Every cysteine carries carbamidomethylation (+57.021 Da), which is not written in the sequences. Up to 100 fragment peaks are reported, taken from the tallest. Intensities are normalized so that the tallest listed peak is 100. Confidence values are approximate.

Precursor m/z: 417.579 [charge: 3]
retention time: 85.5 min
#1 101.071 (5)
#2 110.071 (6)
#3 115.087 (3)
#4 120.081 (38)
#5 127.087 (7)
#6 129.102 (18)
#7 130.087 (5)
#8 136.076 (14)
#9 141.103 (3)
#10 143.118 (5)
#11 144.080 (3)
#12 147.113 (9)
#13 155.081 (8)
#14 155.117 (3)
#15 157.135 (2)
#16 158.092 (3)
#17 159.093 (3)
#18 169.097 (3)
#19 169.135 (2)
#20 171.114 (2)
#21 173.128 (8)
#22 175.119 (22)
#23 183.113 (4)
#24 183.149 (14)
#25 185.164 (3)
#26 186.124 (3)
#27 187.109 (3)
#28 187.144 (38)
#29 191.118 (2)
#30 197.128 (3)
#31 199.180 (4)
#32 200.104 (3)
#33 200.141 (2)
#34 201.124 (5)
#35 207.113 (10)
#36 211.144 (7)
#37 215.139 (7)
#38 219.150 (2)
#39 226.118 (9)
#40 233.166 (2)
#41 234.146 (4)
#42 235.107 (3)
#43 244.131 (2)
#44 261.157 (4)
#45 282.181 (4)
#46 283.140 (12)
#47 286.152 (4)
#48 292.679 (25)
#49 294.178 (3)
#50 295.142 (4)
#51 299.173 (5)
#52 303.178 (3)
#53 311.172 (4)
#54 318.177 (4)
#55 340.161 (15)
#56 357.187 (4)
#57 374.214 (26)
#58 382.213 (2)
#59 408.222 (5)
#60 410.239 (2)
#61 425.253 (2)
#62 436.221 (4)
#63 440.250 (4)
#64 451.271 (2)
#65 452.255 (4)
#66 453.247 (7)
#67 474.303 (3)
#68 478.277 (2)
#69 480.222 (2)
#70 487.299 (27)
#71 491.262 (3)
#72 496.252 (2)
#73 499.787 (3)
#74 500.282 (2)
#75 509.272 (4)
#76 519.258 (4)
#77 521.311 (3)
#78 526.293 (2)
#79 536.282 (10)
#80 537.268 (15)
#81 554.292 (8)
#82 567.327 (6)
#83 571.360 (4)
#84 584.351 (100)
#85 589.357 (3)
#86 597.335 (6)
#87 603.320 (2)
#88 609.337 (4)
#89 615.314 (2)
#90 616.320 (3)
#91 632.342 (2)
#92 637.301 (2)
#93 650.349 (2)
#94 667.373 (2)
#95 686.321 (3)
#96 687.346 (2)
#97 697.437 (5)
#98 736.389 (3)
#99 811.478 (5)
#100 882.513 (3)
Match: TLGPANLPLAQR
Match confidence: near certain
Chemical formula: C55H95N17O16
Explained intensity: 61%
Backbone bonds with an ion: 9 of 11
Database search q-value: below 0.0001
Protein's organism: Mus musculus
Precursor neutral mass: 1249.715 Da
Ion assignments:
584.351,y5
187.144,a2
487.299,y4
374.214,y3
292.679,y5^2
175.119,y1
340.161,GPAN internal
537.268,b6-NH3
183.149,LP-CO internal
283.140,PAN internal
536.282,b6-H2O
226.118,GPA internal
554.292,b6
155.081,GP internal
215.139,b2
127.087,GP-CO internal
211.144,LP internal
567.327,y5-NH3
697.437,y6
143.118,LG-CO internal
811.478,y7
101.071,immonium Q
299.173,ANL internal
286.152,y2-NH3
357.187,y3-NH3
282.181,PLA internal
440.250,b5
303.178,y2
169.097,PA internal
158.092,y1-NH3
882.513,y8
200.104,AQ internal
197.128,b2-H2O
141.103,PA-CO internal
667.373,b7
650.349,b7-NH3
171.114,LG internal
410.239,PLAQ internal

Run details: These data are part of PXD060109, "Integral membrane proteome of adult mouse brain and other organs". The sample derives from Mus musculus. Experimental condition: genotype: wild type; material: lung; extract: integral membrane fraction (carbonate-extracted); time: adult. For digestion, trypsin was used.